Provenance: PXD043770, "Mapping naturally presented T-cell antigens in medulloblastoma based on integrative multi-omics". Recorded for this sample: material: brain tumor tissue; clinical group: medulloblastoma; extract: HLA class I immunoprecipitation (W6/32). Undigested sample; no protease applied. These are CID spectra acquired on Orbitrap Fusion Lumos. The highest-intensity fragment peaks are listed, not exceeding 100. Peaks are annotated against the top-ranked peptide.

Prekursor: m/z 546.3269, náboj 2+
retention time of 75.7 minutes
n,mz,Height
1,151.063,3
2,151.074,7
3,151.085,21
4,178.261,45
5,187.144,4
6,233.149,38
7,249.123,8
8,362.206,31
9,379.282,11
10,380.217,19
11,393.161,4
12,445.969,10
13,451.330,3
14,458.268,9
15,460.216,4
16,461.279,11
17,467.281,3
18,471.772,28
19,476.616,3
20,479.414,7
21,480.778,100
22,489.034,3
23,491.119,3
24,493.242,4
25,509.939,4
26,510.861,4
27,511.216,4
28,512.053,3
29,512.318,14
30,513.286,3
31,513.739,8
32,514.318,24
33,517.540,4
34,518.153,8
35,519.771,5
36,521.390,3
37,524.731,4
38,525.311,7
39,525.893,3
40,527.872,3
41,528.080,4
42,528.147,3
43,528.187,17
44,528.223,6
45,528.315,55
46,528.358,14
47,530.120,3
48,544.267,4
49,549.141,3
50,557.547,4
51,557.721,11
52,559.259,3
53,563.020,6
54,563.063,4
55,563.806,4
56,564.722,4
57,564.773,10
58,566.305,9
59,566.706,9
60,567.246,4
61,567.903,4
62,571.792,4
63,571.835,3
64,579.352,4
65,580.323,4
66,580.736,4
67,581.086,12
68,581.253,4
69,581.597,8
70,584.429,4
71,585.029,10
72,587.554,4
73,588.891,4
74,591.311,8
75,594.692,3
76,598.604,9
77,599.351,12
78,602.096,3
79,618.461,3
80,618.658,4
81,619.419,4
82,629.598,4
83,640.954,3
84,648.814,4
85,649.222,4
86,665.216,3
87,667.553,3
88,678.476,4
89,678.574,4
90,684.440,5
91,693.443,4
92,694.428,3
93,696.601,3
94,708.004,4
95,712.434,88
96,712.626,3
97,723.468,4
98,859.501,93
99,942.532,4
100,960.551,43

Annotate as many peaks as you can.
233.149 (y_2), 249.123 (int FT), 362.206 (y_3-H2O), 380.217 (y_3), 471.772 (b_8-H2O++), 480.778 (b_8++), 512.318 (b_4), 599.351 (b_5), 684.440 (a_6), 694.428 (b_6-H2O), 712.434 (b_6), 859.501 (b_7), 942.532 (b_8-H2O), 960.551 (b_8)

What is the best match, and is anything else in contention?
RLIESLFTI (99%)

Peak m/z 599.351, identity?
m/z 599.351 = b_5; the first 5 residues (RLIES), charge 1+.